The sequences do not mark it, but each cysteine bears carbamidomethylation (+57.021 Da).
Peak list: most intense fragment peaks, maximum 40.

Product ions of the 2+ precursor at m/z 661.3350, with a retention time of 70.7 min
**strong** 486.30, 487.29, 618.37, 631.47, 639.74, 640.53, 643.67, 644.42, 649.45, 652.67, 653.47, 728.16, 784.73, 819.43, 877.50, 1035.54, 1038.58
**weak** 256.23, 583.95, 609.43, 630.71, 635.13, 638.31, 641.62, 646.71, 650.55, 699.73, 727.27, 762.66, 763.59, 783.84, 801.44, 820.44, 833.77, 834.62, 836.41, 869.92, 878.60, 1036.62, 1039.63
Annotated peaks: 486.30 is y4 | 487.29 is y4 M+1 | 649.45 is y5 | 650.55 is y5 M+1 | 652.67 is p-18^2 | 819.43 is b7-17 | 820.44 is b7-17 M+1 | 836.41 is b7 | 877.50 is y7 | 878.60 is y7 M+1 | 1035.54 is y9 | 1036.62 is y9 M+1
Candidates:
- K[Carbamyl]DGTDLYPEIK (tentative, 50%)
- [Carbamyl]-KDGTDLYPEIK (doubtful, 35%)
Protein's organism: Bacillus subtilis

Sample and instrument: Sample source (organism): Bacillus subtilis subsp. subtilis str. 168. The peptides come from proteins digested with trypsin. Frag. method: CID. Fragment m/z values are accurate only to about 0.5.